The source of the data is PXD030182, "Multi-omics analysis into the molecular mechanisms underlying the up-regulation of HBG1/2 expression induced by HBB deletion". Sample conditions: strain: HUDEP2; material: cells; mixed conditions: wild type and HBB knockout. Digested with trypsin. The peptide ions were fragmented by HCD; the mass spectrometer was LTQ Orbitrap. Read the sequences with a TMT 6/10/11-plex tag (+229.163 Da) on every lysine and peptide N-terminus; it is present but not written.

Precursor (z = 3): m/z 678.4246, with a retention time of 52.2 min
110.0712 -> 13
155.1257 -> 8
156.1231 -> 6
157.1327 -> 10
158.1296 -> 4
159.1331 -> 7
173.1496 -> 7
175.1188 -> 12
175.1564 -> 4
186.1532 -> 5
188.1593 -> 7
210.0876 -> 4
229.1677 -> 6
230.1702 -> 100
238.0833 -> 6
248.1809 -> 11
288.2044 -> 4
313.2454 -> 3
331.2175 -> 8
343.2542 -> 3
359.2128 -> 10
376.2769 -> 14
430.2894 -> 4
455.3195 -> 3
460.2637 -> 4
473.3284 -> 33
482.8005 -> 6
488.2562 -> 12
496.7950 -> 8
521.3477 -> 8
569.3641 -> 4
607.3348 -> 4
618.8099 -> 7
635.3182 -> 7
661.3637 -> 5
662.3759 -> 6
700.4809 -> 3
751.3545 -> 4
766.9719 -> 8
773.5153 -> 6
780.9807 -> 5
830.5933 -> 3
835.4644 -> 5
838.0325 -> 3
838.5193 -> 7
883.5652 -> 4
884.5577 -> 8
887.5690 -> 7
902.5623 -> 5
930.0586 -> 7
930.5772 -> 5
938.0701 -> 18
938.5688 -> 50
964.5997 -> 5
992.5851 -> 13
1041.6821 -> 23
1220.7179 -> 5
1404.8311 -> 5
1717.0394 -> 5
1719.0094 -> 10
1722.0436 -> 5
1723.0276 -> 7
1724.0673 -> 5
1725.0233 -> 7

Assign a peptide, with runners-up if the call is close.
EEFKPNKPK
Chance of being right: 0.99
Alternatives: none in contention

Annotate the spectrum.
230.1702: cleaved tag
473.3284: y_2+
1041.6821: y_5+
376.2769: y_1+
992.5851: b_4+
488.2562: b_2+
359.2128: b_1+
521.3477: y_5++
496.7950: b_4++
331.2175: a_1+
635.3182: b_3+
773.5153: y_7++
780.9807: b_7++
607.3348: a_3+
460.2637: a_2+
569.3641: internal KPN
830.5933: y_3+
838.0325: y_8++
455.3195: y_2-H2O+

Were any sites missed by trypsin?
No, none.

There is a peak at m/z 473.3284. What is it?
The signal at m/z 473.3284 is annotated y_2+: the last 2 residues (PK), charge 1+.

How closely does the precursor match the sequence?
The calculated m/z comes out at 678.4237, for an error of +1.3 ppm.